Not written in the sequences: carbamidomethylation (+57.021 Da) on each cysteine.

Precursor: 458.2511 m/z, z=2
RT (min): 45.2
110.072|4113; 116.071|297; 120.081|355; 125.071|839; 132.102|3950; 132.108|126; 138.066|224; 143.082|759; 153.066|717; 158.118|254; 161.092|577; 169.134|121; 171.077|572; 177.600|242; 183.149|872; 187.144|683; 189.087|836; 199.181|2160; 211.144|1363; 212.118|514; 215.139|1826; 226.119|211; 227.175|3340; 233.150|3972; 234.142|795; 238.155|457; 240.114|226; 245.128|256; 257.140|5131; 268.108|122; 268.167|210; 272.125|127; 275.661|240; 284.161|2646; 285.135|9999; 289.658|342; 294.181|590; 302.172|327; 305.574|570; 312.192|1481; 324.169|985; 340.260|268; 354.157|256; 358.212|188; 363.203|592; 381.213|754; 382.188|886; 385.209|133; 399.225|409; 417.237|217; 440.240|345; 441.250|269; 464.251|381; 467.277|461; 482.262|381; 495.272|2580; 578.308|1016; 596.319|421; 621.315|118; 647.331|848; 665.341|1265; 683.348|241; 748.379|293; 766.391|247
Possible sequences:
- HFPLTSTL: 0.99
Modified residues: none; Elemental formula: C43H66N10O12; Backbone bonds with an ion: 6 of 7; Protein match: Chitinase-like protein 3 (Chil3, O35744); Location: 376-383; Protein's organism: Mus musculus; Order not shown by the fragments: H1-F2
Matched peaks:
110.072|4113 <immonium H>; 116.071|297 <?>; 120.081|355 <immonium F>; 125.071|839 <?>; 132.102|3950 <y1>; 132.108|126 <?>; 138.066|224 <?>; 143.082|759 <?>; 153.066|717 <?>; 158.118|254 <?>; 161.092|577 <internal TS-CO>; 169.134|121 <?>; 171.077|572 <internal TS-H2O>; 177.600|242 <?>; 183.149|872 <internal PL-CO>; 187.144|683 <?>; 189.087|836 <internal TS>; 199.181|2160 <?>; 211.144|1363 <internal PL>; 212.118|514 <?>; 215.139|1826 <y2-H2O>; 226.119|211 <?>; 227.175|3340 <?>; 233.150|3972 <y2>; 234.142|795 <?>; 238.155|457 <?>; 240.114|226 <?>; 245.128|256 <internal FP>; 257.140|5131 <a2>; 268.108|122 <?>; 268.167|210 <?>; 272.125|127 <?>; 275.661|240 <?>; 284.161|2646 <?>; 285.135|9999 <b2>; 289.658|342 <b5-H2O++>; 294.181|590 <internal PLT-H2O>; 302.172|327 <y3-H2O>; 305.574|570 <?>; 312.192|1481 <internal PLT>; 324.169|985 <?>; 340.260|268 <?>; 354.157|256 <?>; 358.212|188 <internal FPL>; 363.203|592 <?>; 381.213|754 <?>; 382.188|886 <b3>; 385.209|133 <?>; 399.225|409 <internal PLTS>; 417.237|217 <?>; 440.240|345 <?>; 441.250|269 <?>; 464.251|381 <?>; 467.277|461 <a4>; 482.262|381 <?>; 495.272|2580 <b4>; 578.308|1016 <b5-H2O>; 596.319|421 <b5>; 621.315|118 <?>; 647.331|848 <?>; 665.341|1265 <b6-H2O>; 683.348|241 <b6>; 748.379|293 <?>; 766.391|247 <b7-H2O>

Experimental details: Organism of origin: Mus musculus. Peptides were produced with trypsin as the protease. Precursors were fragmented using HCD.